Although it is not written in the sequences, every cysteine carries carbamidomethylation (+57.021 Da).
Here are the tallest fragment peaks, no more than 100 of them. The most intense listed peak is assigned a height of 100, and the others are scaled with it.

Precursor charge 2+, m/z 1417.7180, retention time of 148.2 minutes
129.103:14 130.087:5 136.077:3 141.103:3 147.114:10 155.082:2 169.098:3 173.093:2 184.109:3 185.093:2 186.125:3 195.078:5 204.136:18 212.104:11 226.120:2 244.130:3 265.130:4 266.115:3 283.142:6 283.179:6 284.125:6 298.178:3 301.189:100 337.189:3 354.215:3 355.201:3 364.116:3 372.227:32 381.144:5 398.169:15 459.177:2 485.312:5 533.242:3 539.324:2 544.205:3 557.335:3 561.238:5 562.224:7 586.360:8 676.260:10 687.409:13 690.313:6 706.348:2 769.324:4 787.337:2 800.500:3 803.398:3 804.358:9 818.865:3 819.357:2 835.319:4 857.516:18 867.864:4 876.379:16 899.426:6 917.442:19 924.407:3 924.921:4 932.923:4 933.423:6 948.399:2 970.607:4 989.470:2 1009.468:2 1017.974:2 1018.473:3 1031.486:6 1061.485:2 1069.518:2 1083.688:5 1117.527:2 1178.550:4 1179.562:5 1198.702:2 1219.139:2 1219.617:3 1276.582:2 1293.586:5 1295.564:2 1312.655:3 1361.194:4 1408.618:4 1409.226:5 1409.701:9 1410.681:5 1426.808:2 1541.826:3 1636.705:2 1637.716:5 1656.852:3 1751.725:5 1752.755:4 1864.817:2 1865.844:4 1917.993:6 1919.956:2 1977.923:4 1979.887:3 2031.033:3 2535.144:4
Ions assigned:
y1	147.114
y2	204.136
y3	301.189
y4	372.227
y5	485.312
y6	586.360
y7	687.409
y8	800.500
y9	857.516
y10	970.607
y11	1083.688
y12	1198.702
y18	1917.993
y22^2+	1219.139
b2	212.104
b3	283.142
b4	398.169
b5	561.238
b6	676.260
b7	804.358
b8	917.442
b9	1031.486
b10	1178.550
b11	1293.586
b12	1408.618
b13^2+	769.324
b14	1636.705
b14^2+	818.865
b15^2+	876.379
b16	1864.817
b16^2+	932.923
b17	1977.923
b17^2+	989.470
b18^2+	1017.974
y1-18	129.103
y1-17	130.087
y2-18	186.125
y3-18	283.179
y4-18	354.215
y4-17	355.201
b2-17	195.078
b3-18	265.130
b3-17	266.115
b4-17	381.144
b5-17	544.205
b7-17	787.337
b8-18	899.426
b15-17^2+	867.864
b16-17^2+	924.407
b18-17^2+	1009.468
a2	184.109
a5	533.242
int(PA-28)	141.103
int(PG)	155.082
int(PA)	169.098
int(APG)	226.120
int(DK)	244.130
int(PAD)	284.125
int(DDEV)	459.177
int(PADYDK)	690.313
imm Y	136.077
b16^2+ isotope	933.423
b18^2+ isotope	1018.473
b10 isotope	1179.562
Best match: NPADYDKINFDDEVDLIGLTTLAPGK
Conf.: 99%
Runners-up: n/a
Share of listed intensity explained: 80% | Bond coverage: 24 of 25 | Protein match: Aconitate hydratase, mitochondrial (ACO1, P82611)

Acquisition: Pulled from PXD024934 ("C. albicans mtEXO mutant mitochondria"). Derived from Candida albicans. Recorded for this sample: material: isolated mitochondria; extract: FASP trypsin digest. Cleaved with trypsin. Instrument: LTQ Orbitrap Elite; fragmentation: HCD.